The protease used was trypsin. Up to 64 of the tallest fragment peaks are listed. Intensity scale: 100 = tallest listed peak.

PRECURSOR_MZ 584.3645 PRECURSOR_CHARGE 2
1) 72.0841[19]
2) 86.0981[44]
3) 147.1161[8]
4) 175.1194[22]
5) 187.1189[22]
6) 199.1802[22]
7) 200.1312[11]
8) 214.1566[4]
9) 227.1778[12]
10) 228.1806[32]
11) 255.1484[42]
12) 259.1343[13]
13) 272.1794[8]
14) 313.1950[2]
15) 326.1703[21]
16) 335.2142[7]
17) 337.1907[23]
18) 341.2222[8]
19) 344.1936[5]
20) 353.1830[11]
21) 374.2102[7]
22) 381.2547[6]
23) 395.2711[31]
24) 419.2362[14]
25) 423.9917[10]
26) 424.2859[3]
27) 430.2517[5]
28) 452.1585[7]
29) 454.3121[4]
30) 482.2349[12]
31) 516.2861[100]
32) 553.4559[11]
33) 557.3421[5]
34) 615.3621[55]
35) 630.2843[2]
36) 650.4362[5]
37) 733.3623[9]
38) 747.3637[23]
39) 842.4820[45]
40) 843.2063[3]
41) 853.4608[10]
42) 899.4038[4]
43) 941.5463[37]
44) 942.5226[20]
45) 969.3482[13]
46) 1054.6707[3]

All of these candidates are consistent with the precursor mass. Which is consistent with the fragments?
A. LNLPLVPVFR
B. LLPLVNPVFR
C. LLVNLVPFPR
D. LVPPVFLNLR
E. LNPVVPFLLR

The peptide is LLVNLVPFPR (C).

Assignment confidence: 99%
What each peak is:
86.10,L/I immonium
175.12,y1
199.18,a2
227.18,b2
255.15,y2-NH3
272.18,y2
344.19,VPF internal
419.24,y3
516.29,y4
615.36,y5
842.48,y7
941.55,y8
1054.67,y9